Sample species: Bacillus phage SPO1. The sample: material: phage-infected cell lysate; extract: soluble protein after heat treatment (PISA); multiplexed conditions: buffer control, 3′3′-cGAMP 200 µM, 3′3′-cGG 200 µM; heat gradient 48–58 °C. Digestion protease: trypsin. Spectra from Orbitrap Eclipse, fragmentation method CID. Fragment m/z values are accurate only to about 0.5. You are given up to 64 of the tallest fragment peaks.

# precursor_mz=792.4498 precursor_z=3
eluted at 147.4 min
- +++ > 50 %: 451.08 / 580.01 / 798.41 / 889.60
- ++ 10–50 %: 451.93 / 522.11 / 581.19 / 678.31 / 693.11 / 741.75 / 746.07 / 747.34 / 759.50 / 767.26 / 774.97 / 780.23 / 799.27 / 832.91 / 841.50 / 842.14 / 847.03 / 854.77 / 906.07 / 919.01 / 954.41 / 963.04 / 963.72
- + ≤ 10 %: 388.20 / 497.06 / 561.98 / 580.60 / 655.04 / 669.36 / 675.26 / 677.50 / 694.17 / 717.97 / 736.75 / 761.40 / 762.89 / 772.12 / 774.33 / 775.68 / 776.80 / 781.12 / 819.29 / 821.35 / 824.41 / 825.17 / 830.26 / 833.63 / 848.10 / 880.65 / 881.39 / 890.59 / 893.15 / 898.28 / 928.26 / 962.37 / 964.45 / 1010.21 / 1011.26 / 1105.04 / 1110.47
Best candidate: [+304.2071]-GTALVTYTNEQLSLEK[+304.2071]
Assignment confidence: highly likely
Other candidates: n/a
Mods: a TMTpro tag on the N-terminus and a TMTpro tag on K16 | Chemical formula: C93[13C]14H177N21[15N]4O34 | Explained intensity: 54% | Cleavages seen: 9 of 15 | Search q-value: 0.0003 | Order taken from the database: G1-V5, T8-E10
Interpreted peaks:
* 451.08 = y1
* 451.93 = y1 iso1
* 561.98 = y2-H2O
* 580.01 = y2
* 677.50 = b10++
* 693.11 = y3
* 741.75 = b11++
* 746.07 = b5
* 780.23 = y4
* 781.12 = y4 iso1
* 798.41 = b12++
* 842.14 = b13++
* 847.03 = b6
* 848.10 = b6 iso1
* 889.60 = b14-H2O++
* 893.15 = y5
* 898.28 = b14++
* 963.04 = b15++
* 1010.21 = b7